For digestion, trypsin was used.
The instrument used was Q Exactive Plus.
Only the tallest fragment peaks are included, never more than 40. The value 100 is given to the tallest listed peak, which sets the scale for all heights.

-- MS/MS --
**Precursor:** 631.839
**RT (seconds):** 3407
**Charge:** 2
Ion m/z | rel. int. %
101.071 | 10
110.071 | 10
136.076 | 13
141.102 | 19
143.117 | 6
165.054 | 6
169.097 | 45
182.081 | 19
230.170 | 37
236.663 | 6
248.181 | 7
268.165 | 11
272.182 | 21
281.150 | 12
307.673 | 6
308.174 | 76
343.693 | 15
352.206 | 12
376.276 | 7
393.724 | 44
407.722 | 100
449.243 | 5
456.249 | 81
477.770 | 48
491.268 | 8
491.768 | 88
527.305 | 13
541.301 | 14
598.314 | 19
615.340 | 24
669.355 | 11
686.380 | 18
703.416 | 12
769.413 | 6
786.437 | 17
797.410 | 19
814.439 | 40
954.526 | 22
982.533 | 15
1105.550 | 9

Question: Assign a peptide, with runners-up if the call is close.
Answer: (+229.16)-RNDAQPAVY (prob. 0.99)

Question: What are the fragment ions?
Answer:
182.081,y1 +Y
281.150,y2 +V
449.243,y4 +PA
615.340,b3 +(+229.16)-RND
686.380,b4 +A
343.693,b4²⁺
814.439,b5 +Q
407.722,b5²⁺
456.249,b6²⁺ +P
982.533,b7 +A
491.768,b7²⁺
541.301,b8²⁺ +V
598.314,b3-NH3
669.355,b4-NH3
797.410,b5-NH3
954.526,a7
141.102,internal-PA-CO
169.097,internal-PA
268.165,internal-PAV
101.071,imm. Q
136.076,imm. Y
230.170,whole tag

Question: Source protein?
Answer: Ig-like domain-containing protein (A0A8I3NNP1), residues 115 to 123.

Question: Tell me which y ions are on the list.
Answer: y1, y2 and y4.

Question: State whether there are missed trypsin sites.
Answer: 1, after R1.